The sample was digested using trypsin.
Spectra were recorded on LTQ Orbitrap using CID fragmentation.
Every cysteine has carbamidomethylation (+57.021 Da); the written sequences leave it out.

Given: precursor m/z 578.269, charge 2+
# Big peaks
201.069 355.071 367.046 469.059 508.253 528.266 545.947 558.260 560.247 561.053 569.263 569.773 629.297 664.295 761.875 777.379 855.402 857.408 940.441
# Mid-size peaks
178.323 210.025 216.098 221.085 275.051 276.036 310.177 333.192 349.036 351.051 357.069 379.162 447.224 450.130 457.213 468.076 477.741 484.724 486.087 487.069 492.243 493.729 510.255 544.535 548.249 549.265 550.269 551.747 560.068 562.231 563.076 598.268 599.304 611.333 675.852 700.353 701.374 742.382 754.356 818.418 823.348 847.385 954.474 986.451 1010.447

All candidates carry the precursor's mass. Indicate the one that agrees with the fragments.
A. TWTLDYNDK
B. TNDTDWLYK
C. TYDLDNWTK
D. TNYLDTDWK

D fits best. A count of matched b and y ions gives 0 for A, 3 for B, 0 for C and 9 for D.

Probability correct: 0.99
Interpreted peaks: {"b(2)": 216.098, "y(2)": 333.192, "b(3)": 379.162, "b(4)": 492.243, "y(4)": 549.265, "p-18^2": 569.263, "y(5)": 664.295, "y(6)": 777.379, "b(7)": 823.348, "y(7)": 940.441}